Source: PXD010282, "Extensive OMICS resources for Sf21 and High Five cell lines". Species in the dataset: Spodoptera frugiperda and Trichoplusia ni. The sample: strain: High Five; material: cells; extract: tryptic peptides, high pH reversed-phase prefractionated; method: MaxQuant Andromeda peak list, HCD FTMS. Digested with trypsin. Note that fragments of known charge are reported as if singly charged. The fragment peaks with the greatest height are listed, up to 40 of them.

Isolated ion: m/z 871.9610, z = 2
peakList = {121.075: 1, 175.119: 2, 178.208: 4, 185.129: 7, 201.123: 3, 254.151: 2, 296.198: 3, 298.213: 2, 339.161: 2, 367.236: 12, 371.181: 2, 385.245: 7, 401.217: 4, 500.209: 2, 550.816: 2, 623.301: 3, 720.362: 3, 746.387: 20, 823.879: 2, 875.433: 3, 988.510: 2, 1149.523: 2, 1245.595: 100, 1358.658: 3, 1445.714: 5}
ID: LALSLPC(cam)LEPFTPER - 99%
Modified residues: carbamidomethylation on C7
Molecular formula: C79H127N19O23S
Precursor mass error: +0.1 ppm
Backbone bonds with an ion: 9 of 14
Residues the ladder does not order: L1-A2, P6-C7, P10-T12, P13-E14
Assignments:
175.119: y1
185.129: b2
201.123: int LS
298.213: b3
367.236: b4-H2O
385.245: b4
401.217: y3
623.301: y10²⁺
746.387: y6
875.433: y7
988.510: y8
1245.595: y10
1445.714: y12